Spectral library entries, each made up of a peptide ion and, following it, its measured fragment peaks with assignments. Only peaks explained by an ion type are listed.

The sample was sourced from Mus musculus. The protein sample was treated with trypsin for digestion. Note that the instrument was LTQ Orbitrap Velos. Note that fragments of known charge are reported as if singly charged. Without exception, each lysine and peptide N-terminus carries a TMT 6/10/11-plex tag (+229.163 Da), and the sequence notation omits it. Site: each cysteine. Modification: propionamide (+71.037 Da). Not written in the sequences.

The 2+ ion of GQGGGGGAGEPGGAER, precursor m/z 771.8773
102.055 2 Imm-E
112.087 5 Imm-R-NH3
158.093 5 y1-NH3
175.119 37 y1
212.104 9 internal PGG
230.171 28 tag ion
259.198 5 a1
283.141 9 internal PGGA
287.136 4 y2-NH3
287.192 16 b1
304.164 2 y2
358.172 2 y3-NH3
375.201 2 y3
387.257 10 a2
412.183 7 internal PGGAE
415.251 14 b2
432.222 3 y4
472.268 4 b3
529.292 3 b4
568.289 2 y6-H2O
569.270 23 y6-NH3
586.296 66 y6
643.342 3 b6
700.361 9 b7
828.419 18 b9
929.468 26 a10
957.460 51 b10
1071.484 7 y13
1128.509 21 y14
1168.559 3 b13
1256.573 5 y15
1542.750 100 p
Chance of being right: 99%

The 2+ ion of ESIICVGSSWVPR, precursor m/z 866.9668
112.087 7 Imm-R-NH3
157.110 3 y1-H2O
158.092 5 y1-NH3
159.092 57 Imm-W
175.119 18 y1
230.171 58 tag ion
254.162 4 y2-H2O
255.146 47 y2-NH3
272.172 51 y2
274.120 7 internal SW
331.147 4 internal CVG
331.218 33 a1
354.214 5 y3-NH3
359.214 45 b1
418.173 5 internal CVGS
418.251 14 a2
428.233 4 b2-H2O
446.246 60 b2
531.336 30 a3
557.325 8 y4
559.330 53 b3
672.415 47 b4
731.388 7 y6
788.407 24 y7
818.472 7 a5
846.461 34 b5
887.476 15 y8
945.530 18 b6
1002.552 10 b7
1061.517 43 y9
1089.586 7 b8
1158.606 17 b9-H2O
1174.607 24 y10
1287.684 16 y11
1344.688 4 b10-H2O
1374.726 44 y12
1732.931 100 p
Chance of being right: 99%

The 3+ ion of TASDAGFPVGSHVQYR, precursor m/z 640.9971
110.072 10 Imm-H
120.081 82 Imm-F
136.077 3 Imm-Y
169.134 18 internal PV-CO
175.120 4 y1
197.129 5 internal PV
230.171 4 tag ion
254.152 3 internal PVG
338.182 8 y2
351.688 5 y5^2+
466.244 6 y3
473.251 5 y8^2+
565.306 8 y4
604.317 27 b4
675.356 9 b5
702.368 7 y5
732.375 100 b6
789.411 5 y6
846.425 65 y7
851.453 26 a7
879.444 52 b7
945.492 23 y8
1042.547 90 y9
Chance of being right: 99%